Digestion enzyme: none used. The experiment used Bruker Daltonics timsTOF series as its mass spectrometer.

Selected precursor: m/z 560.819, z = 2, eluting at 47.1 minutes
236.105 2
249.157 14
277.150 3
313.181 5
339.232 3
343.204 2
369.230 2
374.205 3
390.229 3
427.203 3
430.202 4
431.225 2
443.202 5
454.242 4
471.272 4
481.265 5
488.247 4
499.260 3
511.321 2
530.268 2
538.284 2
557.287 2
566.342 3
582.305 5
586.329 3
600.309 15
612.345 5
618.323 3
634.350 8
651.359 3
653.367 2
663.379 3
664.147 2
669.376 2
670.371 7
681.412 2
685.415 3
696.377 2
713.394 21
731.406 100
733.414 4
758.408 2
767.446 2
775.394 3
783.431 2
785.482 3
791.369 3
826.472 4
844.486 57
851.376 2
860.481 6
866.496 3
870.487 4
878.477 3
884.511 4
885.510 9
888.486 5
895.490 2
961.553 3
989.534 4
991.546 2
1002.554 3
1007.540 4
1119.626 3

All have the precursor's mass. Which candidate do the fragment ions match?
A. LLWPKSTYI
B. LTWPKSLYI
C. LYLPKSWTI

C, namely LYLPKSWTI.

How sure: 0.99
Annotation: y6 = 731.41, y7 = 844.49, y6-18 = 713.39, internal-PKSWT = 600.31, a2 = 249.16, y5 = 634.35, a7 = 860.48, b7 = 888.49, internal-PKS = 313.18, y4-18 = 488.25, b7-18 = 870.49, y7-18 = 826.47, b8 = 989.53, y8 = 1007.54, internal-LPK = 339.23, b2 = 277.15, internal-YLP = 374.21, internal-PKSW = 499.26, b3 = 390.23, b6-17^2 = 343.20